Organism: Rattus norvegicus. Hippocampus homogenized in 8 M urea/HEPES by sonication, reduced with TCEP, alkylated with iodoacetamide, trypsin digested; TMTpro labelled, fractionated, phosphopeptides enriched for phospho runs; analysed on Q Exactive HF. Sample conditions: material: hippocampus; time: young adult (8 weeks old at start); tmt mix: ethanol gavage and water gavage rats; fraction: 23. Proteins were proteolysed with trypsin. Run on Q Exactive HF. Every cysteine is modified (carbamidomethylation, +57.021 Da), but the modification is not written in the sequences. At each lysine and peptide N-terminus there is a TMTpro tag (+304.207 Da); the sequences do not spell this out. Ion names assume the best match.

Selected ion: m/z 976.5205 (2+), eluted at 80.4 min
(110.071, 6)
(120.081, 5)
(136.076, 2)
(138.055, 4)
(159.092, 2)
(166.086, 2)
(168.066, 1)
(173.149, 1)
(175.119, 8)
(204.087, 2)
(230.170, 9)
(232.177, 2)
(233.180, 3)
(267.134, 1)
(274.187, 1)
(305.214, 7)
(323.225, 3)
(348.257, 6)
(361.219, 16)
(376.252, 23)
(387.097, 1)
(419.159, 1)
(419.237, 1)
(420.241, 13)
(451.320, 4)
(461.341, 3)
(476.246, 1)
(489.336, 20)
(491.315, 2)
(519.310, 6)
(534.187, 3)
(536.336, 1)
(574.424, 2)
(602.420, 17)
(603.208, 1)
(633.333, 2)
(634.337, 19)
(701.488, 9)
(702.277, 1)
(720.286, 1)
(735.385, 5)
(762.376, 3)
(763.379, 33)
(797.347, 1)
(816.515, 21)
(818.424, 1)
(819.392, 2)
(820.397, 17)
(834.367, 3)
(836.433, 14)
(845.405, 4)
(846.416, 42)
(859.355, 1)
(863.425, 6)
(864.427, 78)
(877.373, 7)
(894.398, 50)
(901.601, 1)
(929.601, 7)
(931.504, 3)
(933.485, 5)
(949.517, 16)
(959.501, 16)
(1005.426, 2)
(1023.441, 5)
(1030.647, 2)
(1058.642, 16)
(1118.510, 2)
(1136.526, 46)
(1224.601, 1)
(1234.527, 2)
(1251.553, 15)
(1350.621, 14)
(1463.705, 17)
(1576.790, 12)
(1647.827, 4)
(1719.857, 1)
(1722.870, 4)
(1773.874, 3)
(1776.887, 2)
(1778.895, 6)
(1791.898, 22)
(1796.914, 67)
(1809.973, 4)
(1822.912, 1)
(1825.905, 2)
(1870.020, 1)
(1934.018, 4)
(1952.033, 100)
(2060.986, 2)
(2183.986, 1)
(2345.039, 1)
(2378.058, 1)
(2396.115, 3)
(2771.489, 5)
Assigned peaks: 175.119 is y1 +R, 274.187 is y2 +V, 361.219 is y3 +S, 476.246 is y4 +D, 797.347 is y7 +GTM[Dioxidation], 894.398 is y8 +P, 1023.441 is y9 +E, 1136.526 is y10 +L, 1251.553 is y11 +D, 1350.621 is y12 +V, 1463.705 is y13 +L, 1576.790 is y14 +I, 376.252 is b1 +A, 489.336 is b2 +I, 602.420 is b3 +L, 701.488 is b4 +V, 816.515 is b5 +D, 929.601 is b6 +L, 1058.642 is b7 +E, 877.373 is y8-17, 1005.426 is y9-18, 1118.510 is y10-18, 1234.527 is y11-17, 348.257 is a1, 461.341 is a2, 574.424 is a3, 901.601 is a6, 1030.647 is a7, 1952.033 is parent, 419.159 is internal PGTM[Dioxidation], 534.187 is internal PGTM[Dioxidation]D, 305.214 is tag ion
Possible identities:
1) AILVDLEPGTM[Dioxidation]DSVR (strong)
Molecular formula: C77[13C]7H143N19[15N]2O29S; Calculated monoisotopic mass: 1951.0257 Da; Precursor mass error: +0.4 ppm; Bond coverage: 12 of 14; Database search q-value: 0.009; Neutral mass: 1951.026 Da; Residues whose order the peaks leave open: G9-M11